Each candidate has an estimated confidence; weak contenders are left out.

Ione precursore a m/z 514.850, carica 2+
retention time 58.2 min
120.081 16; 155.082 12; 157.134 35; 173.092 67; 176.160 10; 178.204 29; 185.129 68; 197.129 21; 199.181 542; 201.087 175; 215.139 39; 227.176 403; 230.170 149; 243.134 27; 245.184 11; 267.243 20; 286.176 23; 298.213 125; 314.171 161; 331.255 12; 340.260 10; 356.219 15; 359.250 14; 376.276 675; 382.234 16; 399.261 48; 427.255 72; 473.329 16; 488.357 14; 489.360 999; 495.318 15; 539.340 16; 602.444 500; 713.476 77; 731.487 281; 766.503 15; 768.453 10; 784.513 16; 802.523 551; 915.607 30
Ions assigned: 185.129 a2; 197.129 internal LT-H2O; 199.181 internal LL-CO; 215.139 internal LT; 227.176 internal LL; 230.170 intact tag; 298.213 a3; 359.250 y1-NH3; 376.276 y1; 399.261 a4; 427.255 b4; 489.360 y2; 602.444 y3
Match: (+42.01)-GLLTLLK(+229.16) [0.80] or (+42.01)-GLLTILK(+229.16) [0.10]
I/L variants: identical fragment masses.

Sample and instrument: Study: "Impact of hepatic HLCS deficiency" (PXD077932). Sample species: Mus musculus. The digestion used trypsin. The instrument was Orbitrap Fusion Lumos, and the fragmentation method was HCD.